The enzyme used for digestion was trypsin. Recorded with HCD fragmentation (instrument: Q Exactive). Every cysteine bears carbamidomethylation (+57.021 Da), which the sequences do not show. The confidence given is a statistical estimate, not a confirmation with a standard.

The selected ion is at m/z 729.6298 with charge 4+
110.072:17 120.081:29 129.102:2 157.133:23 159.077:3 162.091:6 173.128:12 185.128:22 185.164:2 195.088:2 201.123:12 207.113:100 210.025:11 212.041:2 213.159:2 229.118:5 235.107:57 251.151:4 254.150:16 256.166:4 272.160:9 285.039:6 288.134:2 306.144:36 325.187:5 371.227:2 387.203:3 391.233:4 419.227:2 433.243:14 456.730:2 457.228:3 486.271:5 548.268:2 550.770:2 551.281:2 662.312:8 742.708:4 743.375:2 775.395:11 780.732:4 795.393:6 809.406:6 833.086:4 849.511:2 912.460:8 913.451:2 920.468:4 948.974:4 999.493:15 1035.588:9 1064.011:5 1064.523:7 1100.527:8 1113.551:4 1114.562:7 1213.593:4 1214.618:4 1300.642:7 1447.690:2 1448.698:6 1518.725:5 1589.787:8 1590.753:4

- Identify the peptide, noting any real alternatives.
  SFAIASLVETGHLAAFSLTSHLNDTFR[Label:13C(6)15N(4)] 99%

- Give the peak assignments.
  imm. H = 110.072, imm. F = 120.081, int AS = 159.077, int SL-CO = 173.128, y1 = 185.128, int LV-CO = 185.164, int GH = 195.088, int SL = 201.123, a2 = 207.113, int LV = 213.159, int VE = 229.118, b2 = 235.107, int HL = 251.151, int IAS-H2O = 254.150, int AIA = 256.166, int IAS = 272.160, b3-H2O = 288.134, b3 = 306.144, int ASLV = 371.227, a4 = 391.233, b4 = 419.227, y3 = 433.243, y7^2 = 456.730, y4 = 548.268, y9^2 = 550.770, y5 = 662.312, y20^3 = 742.708, y6 = 775.395, y14^2 = 795.393, y22^3 = 809.406, y23^3 = 833.086, y7 = 912.460, y16^2 = 920.468, y17^2 = 948.974, y8 = 999.493, y19^2 = 1064.011, y9 = 1100.527, y20^2 = 1113.551, y11 = 1300.642, y14 = 1589.787

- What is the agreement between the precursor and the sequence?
  The calculated m/z comes out at 729.6286, for an error of +1.7 ppm.

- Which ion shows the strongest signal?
  That's a2 at m/z 207.113, in other words the first 2 residues (SF), charge 1+, minus CO.

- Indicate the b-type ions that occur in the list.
  b2, b3 and b4.